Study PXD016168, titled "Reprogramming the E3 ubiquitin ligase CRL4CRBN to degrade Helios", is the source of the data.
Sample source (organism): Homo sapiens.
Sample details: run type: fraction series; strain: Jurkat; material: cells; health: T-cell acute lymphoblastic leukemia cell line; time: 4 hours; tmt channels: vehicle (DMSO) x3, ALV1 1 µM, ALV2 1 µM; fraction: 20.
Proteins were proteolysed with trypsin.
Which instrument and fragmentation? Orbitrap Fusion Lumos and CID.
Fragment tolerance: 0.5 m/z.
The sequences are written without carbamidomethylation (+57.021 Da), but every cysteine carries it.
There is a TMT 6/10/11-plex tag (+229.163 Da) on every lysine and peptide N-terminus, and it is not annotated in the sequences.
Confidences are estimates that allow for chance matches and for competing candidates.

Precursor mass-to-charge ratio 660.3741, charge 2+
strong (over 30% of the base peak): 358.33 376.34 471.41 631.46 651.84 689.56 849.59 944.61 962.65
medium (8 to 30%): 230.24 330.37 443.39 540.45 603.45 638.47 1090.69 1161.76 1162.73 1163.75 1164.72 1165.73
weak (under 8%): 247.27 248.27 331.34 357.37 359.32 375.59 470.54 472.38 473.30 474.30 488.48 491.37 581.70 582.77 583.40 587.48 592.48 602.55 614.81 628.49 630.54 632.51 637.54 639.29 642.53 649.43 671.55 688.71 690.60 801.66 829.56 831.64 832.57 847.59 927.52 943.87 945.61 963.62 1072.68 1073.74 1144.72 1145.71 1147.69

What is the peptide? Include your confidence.
- QLCPTDK 99%

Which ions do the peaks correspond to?
a1: 330.37
b1: 358.33
y1: 376.34
a2: 443.39
b2: 471.41
b2 isotope: 472.38
y2: 491.37
y3: 592.48
a3: 603.45
b3: 631.46
b3 isotope: 632.51
prec-H2O++: 651.84
y4-H2O: 671.55
y4: 689.56
y4 isotope: 690.60
b5: 829.56
y5-H2O: 831.64
y5-NH3: 832.57
y5: 849.59
b6-NH3: 927.52
b6: 944.61
y6: 962.65
y6 isotope: 963.62